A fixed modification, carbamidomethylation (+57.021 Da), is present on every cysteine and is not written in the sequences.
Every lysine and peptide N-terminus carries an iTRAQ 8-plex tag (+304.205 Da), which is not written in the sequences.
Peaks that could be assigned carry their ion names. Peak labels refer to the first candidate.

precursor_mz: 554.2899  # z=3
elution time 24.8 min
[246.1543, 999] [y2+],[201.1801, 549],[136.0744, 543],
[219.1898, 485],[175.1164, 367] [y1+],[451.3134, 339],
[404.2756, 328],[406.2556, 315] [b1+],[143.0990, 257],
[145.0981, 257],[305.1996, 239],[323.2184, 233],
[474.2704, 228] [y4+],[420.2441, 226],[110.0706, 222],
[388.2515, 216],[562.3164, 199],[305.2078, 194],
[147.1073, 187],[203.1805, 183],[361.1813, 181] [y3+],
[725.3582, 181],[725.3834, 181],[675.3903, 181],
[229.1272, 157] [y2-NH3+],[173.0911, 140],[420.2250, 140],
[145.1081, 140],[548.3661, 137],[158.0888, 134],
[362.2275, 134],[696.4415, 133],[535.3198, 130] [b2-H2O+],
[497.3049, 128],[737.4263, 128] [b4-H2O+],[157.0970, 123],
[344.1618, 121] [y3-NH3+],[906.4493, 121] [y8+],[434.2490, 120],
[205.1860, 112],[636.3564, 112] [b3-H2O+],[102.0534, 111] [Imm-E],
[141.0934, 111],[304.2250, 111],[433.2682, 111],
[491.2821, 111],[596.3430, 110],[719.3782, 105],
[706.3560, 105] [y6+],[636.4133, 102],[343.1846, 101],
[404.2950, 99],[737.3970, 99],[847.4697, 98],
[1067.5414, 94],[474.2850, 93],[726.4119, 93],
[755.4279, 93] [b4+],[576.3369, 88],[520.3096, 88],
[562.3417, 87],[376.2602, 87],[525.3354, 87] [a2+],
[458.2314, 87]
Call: TFTTAETMLN(deam)AR
Probability: 99%
Other possibilities: none in contention
Modified residues: deamidation on N10
Formula: C64[13C]7H117N18[15N]O24S
Mass error: +2.0 ppm
Share of listed intensity explained: 28%
Bond coverage: 7 of 11
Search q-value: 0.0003
Stretches of unproven order: F2-T4, A5-E6, T7-M8

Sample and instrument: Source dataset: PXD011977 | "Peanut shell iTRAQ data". Sample origin: Arachis hypogaea. The sample: run type: fraction series; material: shell; extract: high-pH reversed-phase peptide fraction; itraq channels: mixed treatment conditions. Cleaved with trypsin. The experiment used TripleTOF 5600 as its mass spectrometer.